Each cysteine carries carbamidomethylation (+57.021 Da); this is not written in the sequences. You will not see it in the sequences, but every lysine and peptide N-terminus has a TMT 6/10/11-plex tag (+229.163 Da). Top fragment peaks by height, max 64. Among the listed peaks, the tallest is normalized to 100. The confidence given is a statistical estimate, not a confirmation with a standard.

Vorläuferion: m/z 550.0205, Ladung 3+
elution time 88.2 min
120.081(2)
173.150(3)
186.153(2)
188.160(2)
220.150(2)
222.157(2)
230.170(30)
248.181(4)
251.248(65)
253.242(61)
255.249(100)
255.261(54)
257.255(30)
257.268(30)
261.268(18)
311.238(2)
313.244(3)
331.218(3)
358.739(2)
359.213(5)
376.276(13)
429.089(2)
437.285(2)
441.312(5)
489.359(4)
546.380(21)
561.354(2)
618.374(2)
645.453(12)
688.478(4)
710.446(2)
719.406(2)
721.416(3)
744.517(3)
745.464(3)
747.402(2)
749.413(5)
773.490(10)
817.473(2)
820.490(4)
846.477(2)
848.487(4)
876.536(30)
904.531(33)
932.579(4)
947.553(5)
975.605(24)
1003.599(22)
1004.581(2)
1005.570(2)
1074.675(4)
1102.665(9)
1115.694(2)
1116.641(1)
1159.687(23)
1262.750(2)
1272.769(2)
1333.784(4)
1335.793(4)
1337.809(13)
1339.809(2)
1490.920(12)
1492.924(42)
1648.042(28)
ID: EKGMVVGIK
P(correct): 0.99
Lower-ranked matches: -
Matched intensity: 36%; Order not shown by the fragments: none
Peak assignments: 230.170 (tag ion), 331.218 (a1), 358.739 (b2 2+), 359.213 (b1), 376.276 (y1), 489.359 (y2), 546.380 (y3), 645.453 (y4), 688.478 (a2), 744.517 (y5), 773.490 (b3), 876.536 (a4), 904.531 (b4), 932.579 (y7), 975.605 (a5), 1003.599 (b5), 1074.675 (a6), 1102.665 (b6), 1159.687 (b7), 1272.769 (b8), 1648.042 (prec)

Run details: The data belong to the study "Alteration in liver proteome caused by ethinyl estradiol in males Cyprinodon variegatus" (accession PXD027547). Sampled organism(s): Cyprinodon variegatus. Recorded for this sample: run type: fraction series; material: liver; sex: male; TMT mix: 5 ethinyl estradiol 100 ng/L pools and 5 solvent control (DMSO) pools; time: 7 days exposure. Digest: trypsin. Source instrument: LTQ Orbitrap Elite.